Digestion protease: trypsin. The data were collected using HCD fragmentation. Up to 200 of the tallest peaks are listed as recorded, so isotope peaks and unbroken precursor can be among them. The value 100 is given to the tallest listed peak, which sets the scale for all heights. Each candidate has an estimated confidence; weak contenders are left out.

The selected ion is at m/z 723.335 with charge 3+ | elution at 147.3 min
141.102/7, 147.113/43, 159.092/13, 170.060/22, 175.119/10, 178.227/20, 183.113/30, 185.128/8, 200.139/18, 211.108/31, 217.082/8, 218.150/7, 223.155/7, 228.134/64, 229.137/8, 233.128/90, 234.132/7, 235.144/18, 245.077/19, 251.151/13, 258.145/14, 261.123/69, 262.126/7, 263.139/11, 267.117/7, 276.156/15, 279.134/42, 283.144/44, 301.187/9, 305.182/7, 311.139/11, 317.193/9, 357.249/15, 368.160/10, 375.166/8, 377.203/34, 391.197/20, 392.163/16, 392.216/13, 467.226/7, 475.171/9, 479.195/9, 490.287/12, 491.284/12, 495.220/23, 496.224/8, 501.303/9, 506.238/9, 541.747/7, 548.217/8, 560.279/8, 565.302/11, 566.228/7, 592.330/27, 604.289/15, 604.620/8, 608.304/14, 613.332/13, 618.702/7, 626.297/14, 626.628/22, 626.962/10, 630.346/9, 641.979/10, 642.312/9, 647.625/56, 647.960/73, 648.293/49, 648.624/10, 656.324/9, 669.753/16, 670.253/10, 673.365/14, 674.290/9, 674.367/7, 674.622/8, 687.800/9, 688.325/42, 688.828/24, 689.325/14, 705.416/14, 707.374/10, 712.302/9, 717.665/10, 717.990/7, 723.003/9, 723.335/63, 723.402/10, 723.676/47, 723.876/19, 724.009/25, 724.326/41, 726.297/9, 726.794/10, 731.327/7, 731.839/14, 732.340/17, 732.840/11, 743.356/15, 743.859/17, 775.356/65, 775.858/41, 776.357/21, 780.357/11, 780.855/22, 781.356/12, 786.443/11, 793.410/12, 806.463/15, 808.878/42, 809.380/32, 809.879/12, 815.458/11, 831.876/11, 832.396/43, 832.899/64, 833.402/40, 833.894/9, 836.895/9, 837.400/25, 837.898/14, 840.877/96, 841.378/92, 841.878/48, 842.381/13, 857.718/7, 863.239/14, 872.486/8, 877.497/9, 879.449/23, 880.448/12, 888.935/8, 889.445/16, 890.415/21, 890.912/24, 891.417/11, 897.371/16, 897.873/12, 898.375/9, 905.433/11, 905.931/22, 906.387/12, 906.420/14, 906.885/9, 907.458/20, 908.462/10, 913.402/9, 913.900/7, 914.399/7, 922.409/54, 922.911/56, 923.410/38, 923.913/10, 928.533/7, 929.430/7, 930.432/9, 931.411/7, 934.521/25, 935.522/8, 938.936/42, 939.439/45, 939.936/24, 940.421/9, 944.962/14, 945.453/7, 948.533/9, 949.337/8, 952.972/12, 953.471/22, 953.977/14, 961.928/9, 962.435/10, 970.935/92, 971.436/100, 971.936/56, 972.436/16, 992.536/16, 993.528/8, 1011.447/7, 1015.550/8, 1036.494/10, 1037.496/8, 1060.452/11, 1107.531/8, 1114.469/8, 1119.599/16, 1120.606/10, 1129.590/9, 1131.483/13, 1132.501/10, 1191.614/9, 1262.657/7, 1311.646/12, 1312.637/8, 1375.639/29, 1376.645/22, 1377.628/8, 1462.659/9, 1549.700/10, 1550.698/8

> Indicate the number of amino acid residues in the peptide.
Number of residues: 18.

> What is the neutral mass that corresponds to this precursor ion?
Take the m/z, subtract 1.00728, multiply what remains by 3, and you get 2166.983 Da.

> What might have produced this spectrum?
  INPYMSSPC(+45.99)HIEM(+15.99)ILTEK - 0.99

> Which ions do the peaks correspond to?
{"147.11": "y1", "276.16": "y2", "377.20": "y3", "490.29": "y4", "879.45": "y7", "992.54": "y8", "1129.59": "y9", "565.30": "y9++", "1375.64": "y11", "688.33": "y11++", "731.84": "y12++", "1549.70": "y13", "775.36": "y13++", "840.88": "y14++", "922.41": "y15++", "970.94": "y16++", "647.63": "y16+++", "228.13": "b2", "890.42": "b8", "1011.45": "b17++", "258.15": "y2-H2O", "928.53": "y8-CH4SO", "1311.65": "y11-CH4SO", "656.32": "y11-CH4SO++", "743.36": "y13-CH4SO++", "808.88": "y14-CH4SO++", "831.88": "y14-H2O++", "913.40": "y15-H2O++", "938.94": "y16-CH4SO++", "961.93": "y16-H2O++", "211.11": "b2-NH3", "200.14": "a2", "717.67": "precursor-NH3+++", "723.34": "precursor+++", "375.17": "int NPY", "392.16": "int PYM", "479.20": "int PYMS", "566.23": "int PYMSS", "229.14": "b2 M+1", "647.96": "y16+++ M+1", "648.29": "y16+++ M+2", "648.62": "y16+++ M+3", "688.83": "y11++ M+1", "689.33": "y11++ M+2", "732.34": "y12++ M+1", "732.84": "y12++ M+2", "743.86": "y13-CH4SO++ M+1", "775.86": "y13++ M+1", "776.36": "y13++ M+2", "809.38": "y14-CH4SO++ M+1", "809.88": "y14-CH4SO++ M+2", "841.38": "y14++ M+1", "841.88": "y14++ M+2", "842.38": "y14++ M+3", "880.45": "y7 M+1", "891.42": "b8 M+1", "913.90": "y15-H2O++ M+1", "914.40": "y15-H2O++ M+2", "922.91": "y15++ M+1", "923.41": "y15++ M+2", "923.91": "y15++ M+3", "939.44": "y16-CH4SO++ M+1", "939.94": "y16-CH4SO++ M+2", "962.44": "y16-H2O++ M+1", "971.44": "y16++ M+1", "971.94": "y16++ M+2", "972.44": "y16++ M+3", "1376.65": "y11 M+1", "1550.70": "y13 M+1"}